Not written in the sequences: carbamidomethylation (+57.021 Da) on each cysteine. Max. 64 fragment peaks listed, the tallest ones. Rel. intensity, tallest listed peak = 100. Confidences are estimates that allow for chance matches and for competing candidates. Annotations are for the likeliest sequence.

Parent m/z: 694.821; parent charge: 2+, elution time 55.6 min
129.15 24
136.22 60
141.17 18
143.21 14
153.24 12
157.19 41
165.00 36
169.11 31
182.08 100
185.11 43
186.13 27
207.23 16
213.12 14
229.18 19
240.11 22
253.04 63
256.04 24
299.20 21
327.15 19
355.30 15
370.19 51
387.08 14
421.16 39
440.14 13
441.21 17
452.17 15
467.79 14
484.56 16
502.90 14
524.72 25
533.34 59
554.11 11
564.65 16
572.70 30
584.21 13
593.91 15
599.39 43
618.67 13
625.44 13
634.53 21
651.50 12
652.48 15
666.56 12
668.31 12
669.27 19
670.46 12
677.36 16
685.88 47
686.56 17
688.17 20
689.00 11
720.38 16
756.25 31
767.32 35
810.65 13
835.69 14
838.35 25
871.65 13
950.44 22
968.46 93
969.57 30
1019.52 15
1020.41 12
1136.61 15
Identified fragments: Imm-Y 136.22, a2 157.19, y1 182.08, b2 185.11, y2 253.04, b3 256.04, b4 370.19, y4 421.16, b7 669.27, parent-18(2+) 685.88, y7 720.38, b8 756.25, b10-18 950.44, b10 968.46, b10 M+1 969.57, y10 1019.52, y10 M+1 1020.41, b12 1136.61
Peptide candidates: {"ALANPSDSPDPAAY": "99%"}
Mods: none | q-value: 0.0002 | From protein: Amino acid ABC transporter substrate-binding protein (BK022_20160, A0A1S1P2L0) | Taxon: Methylorubrum extorquens | Precursor neutral mass: 1387.627 Da

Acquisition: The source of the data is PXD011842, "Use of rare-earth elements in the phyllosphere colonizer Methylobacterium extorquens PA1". The specimen is from Methylorubrum extorquens PA1. Conditions of this sample: strain: PA1; material: bacterial cells; setting: in planta (Arabidopsis thaliana phyllosphere). Enzymatic digestion was performed using trypsin. These are HCD spectra acquired on Orbitrap Fusion. Low-resolution MS/MS; allow 0.5 m/z on fragment masses.